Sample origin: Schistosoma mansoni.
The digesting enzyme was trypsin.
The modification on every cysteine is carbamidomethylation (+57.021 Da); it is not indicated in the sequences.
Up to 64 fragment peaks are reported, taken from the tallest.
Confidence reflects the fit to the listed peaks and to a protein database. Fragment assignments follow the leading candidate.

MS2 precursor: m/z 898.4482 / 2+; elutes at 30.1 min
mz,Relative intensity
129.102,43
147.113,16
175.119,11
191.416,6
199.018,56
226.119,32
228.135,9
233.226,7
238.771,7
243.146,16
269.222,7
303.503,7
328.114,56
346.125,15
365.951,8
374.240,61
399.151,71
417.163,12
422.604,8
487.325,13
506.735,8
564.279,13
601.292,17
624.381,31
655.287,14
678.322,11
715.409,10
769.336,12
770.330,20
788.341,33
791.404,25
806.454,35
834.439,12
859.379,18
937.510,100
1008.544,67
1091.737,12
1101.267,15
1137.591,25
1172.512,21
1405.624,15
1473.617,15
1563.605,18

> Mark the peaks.
129.102,y1-H2O
147.113,y1
228.135,internal IN
243.146,internal NK
328.114,b3-H2O
346.125,b3
374.240,y3
399.151,b4-H2O
417.163,b4
487.325,y4
564.279,internal PSEHI
624.381,y5
655.287,b12²⁺
678.322,internal PSEHIN
770.330,b7-H2O
788.341,b7
859.379,b8
937.510,y8
1008.544,y9
1137.591,y10
1172.512,b11
1405.624,b13-NH3

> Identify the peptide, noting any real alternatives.
(ac)-TDSANKEAPSEHINIK
Certainty: confident, 99%

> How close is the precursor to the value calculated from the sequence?
Calc. m/z 898.4447, error +3.9 ppm.

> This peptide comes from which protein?
Small ubiquitin-related modifier (Q2VU48), residues 2 to 17.

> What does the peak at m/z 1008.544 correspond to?
The identity of the m/z 1008.544 peak is y9: the last 9 residues (APSEHINIK), charge 1+.